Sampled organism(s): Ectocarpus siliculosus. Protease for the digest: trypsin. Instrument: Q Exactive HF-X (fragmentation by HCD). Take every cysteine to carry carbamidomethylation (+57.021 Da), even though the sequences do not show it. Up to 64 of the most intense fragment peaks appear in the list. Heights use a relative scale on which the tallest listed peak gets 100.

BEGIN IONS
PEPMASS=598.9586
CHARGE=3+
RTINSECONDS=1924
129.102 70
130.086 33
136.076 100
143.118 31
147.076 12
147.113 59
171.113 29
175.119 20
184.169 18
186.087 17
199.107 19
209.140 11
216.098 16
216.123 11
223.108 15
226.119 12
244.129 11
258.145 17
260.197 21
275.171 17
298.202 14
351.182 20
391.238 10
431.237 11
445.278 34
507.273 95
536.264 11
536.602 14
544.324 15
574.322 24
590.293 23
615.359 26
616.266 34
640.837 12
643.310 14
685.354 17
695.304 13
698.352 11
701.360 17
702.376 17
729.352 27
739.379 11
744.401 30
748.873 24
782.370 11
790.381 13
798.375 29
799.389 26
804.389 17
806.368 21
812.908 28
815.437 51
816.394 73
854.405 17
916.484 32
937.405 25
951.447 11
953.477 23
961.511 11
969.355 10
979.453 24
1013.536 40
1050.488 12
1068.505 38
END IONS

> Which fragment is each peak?
y1 147.11 | y2 275.17 | y4 445.28 | y5 574.32 | y6 702.38 | y10 2+ 590.29 | y13 2+ 790.38 | y14 2+ 854.41 | b2 216.10 | b5 616.27 | b6 729.35 | b7 816.39 | b8 979.45 | y1-H2O 129.10 | y1-NH3 130.09 | y2-NH3 258.15 | y6-NH3 685.35 | y7-NH3 799.39 | b7-H2O 798.38 | b12-H2O 2+ 695.30 | a6 701.36 | a8 951.45 | immonium Y 136.08

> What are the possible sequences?
1. SQDREISYNQEGLQK, probability 99%
Likely interfering peptide: KDVDNAYMIK (2+), giving b2 244.13 | y2 260.20 | y3 391.24 | y6 739.38 | b7 806.37 | b8 937.41 | y8 953.48 | b9 1050.49 | y9 1068.51